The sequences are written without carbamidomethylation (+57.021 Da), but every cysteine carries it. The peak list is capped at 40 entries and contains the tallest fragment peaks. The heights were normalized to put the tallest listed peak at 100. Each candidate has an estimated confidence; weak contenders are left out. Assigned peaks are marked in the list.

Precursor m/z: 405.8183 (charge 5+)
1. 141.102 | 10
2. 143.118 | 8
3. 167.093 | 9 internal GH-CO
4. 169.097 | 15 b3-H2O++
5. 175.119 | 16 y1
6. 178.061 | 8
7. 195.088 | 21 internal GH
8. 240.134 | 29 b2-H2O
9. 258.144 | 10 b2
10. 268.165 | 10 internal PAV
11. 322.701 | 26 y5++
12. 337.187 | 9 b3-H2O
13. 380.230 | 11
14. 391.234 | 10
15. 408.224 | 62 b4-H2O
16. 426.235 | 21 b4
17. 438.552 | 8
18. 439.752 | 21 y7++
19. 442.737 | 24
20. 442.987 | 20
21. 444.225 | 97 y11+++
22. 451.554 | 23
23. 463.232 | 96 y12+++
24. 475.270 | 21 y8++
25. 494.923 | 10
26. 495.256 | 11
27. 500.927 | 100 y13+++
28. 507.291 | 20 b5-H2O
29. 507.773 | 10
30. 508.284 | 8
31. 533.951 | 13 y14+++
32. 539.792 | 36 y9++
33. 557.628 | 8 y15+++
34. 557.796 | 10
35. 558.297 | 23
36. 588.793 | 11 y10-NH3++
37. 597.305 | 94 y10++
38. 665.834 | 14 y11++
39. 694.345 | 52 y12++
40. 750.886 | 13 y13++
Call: EKPAVLGHDEAAYAKNRR
Probability correct: 0.99
Runners-up: -
Elemental formula: C87H141N29O27
Calculated monoisotopic mass: 2024.0552 Da
Error: -0.0 ppm
Explained intensity: 81%
Bond coverage: 12 of 17
Organism: Photorhabdus laumondii
Order taken from the database: E1-K2, A12-Y13, A14-R17

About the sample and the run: Sample source (organism): Photorhabdus laumondii. The protease used was trypsin. Acquisition was done on Q Exactive.